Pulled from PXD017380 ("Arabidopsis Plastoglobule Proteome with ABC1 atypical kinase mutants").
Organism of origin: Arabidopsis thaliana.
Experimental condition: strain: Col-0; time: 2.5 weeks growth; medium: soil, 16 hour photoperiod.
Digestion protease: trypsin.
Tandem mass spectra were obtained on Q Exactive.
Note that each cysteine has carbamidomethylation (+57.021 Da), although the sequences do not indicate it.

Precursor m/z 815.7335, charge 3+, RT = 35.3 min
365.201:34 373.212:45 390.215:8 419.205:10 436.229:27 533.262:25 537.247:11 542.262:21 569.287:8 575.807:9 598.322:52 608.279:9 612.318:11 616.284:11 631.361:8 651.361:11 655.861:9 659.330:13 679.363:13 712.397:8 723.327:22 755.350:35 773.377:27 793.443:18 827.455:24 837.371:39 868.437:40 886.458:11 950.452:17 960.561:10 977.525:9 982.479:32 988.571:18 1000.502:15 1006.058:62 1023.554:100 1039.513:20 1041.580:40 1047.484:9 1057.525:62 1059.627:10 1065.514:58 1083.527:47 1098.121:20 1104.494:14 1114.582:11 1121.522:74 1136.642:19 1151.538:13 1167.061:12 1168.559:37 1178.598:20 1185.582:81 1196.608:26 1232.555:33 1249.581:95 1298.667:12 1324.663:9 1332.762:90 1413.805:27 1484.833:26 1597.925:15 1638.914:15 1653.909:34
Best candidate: FLGHNGEINTIQGNLNWM(+15.99)QSR
P(correct): 99%
Precursor error: +5.4 ppm
Explained intensity: 49%
Backbone bonds with an ion: 12 of 20
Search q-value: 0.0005
Residues the ladder does not order: F1-N5, G6-E7, G13-N14, Q19-R21
Annotated peaks: 390.215: y3; 533.262: b10-18(2+); 537.247: y4; 542.262: b10(2+); 569.287: b5; 616.284: y10-18(2+); 659.330: y5-64; 723.327: y5; 755.350: b7; 773.377: y6-64; 837.371: y6; 868.437: b8; 886.458: y7-64; 950.452: y7; 982.479: b9; 1000.502: y8-64; 1057.525: y9-64; 1065.514: b10-18; 1083.527: b10; 1104.494: y9-17; 1121.522: y9; 1178.598: b11-18; 1185.582: y10-64; 1196.608: b11; 1232.555: y10-17; 1249.581: y10; 1298.667: y11-64; 1324.663: b12
Looks chimeric with: NHLAPFLPSHPVIPTGGIPQPEK (3+, m/z 816.12): 373.212: y3; 436.229: b4; 598.322: y5; 793.443: b7; 977.525: b9; 1023.554: y10; 1114.582: b10; 1136.642: y11; 1332.762: y13; 1653.909: y16